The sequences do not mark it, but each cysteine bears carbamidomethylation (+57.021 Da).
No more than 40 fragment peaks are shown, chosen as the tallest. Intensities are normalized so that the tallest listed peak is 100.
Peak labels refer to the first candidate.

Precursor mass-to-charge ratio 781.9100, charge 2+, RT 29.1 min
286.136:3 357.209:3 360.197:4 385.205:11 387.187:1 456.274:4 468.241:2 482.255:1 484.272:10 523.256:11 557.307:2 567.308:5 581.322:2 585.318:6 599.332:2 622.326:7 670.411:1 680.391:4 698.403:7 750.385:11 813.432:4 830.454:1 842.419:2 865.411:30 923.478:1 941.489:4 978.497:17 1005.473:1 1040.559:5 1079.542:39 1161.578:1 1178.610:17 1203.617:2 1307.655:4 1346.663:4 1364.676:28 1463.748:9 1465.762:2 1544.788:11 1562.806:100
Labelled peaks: 360.20 y4, 523.26 y5, 622.33 y6, 750.39 y7, 865.41 y8, 978.50 y9, 1079.54 y10, 1178.61 y11, 1307.66 y12, 1364.68 y13, 1463.75 y14, 385.21 b4, 484.27 b5, 585.32 b6, 698.40 b7, 813.43 b8, 941.49 b9, 1040.56 b10, 1203.62 b11, 1161.58 y11-NH3, 1346.66 y13-H2O, 567.31 b6-H2O, 680.39 b7-H2O, 923.48 b9-H2O, 357.21 a4, 670.41 a7, 1562.81 parent, 286.14 VGE internal, 387.19 GEVT internal
Candidate: VVGEVTLDQVYGGAR (0.99)
Formula: C68H111N19O23 | Theoretical neutral mass: 1561.8100 Da | From protein: Citrate synthase (PDIGIT_LOCUS4129, A0A9W4UB99) | Protein's organism: Periconia digitata

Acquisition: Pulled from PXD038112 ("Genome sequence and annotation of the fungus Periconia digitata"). Derived from Periconia digitata. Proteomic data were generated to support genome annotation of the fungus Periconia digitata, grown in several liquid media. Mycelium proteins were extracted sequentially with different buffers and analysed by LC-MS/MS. The sample: strain: Y3 (CNCM I-4278); material: mycelium. The digestion used trypsin. Analysis was carried out on timsTOF Pro.